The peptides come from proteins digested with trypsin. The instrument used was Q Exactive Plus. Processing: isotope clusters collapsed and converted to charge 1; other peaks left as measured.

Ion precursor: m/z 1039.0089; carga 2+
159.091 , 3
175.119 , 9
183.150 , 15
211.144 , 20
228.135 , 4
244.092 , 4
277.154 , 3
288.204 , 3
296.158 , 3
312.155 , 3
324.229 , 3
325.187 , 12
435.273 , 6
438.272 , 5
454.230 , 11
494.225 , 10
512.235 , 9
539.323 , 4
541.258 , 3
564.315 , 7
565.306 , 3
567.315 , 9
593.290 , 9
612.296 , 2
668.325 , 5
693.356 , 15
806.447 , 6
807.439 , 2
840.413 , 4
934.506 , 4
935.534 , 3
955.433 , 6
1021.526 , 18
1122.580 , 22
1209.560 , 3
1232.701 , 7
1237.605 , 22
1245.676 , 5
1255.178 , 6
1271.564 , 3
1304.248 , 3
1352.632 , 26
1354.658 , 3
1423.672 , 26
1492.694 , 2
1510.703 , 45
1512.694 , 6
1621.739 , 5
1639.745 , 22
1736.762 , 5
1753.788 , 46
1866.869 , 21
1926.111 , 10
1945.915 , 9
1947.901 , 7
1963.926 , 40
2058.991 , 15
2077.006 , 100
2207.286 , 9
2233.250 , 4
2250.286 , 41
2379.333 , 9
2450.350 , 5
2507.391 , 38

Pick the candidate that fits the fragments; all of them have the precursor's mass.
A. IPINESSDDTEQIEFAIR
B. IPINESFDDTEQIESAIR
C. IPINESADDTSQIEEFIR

C. Counting the matched b and y ions gives 12 for A, 12 for B and 23 for C.

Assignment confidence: 99%
Interpreted peaks: y(1) = 175.119; a(2) = 183.150; b(2) = 211.144; internal-IN = 228.135; internal-NE = 244.092; y(2) = 288.204; b(3) = 324.229; internal-PIN = 325.187; y(3) = 435.273; b(4) = 438.272; internal-PINE = 454.230; a(5) = 539.323; internal-PINES = 541.258; y(4) = 564.315; b(5) = 567.315; internal-PINESA = 612.296; y(5) = 693.356; y(6) = 806.447; b(8) = 840.413; y(7) = 934.506; b(9) = 955.433; y(8) = 1021.526; y(9) = 1122.580; y(10) = 1237.605; y(11) = 1352.632; y(12) = 1423.672; y(13)-18 = 1492.694; y(13) = 1510.703; y(14)-18 = 1621.739; y(14) = 1639.745; y(15)-17 = 1736.762; y(15) = 1753.788; y(16) = 1866.869; y(17)-18 = 1945.915; y(17) = 1963.926; prec = 2077.006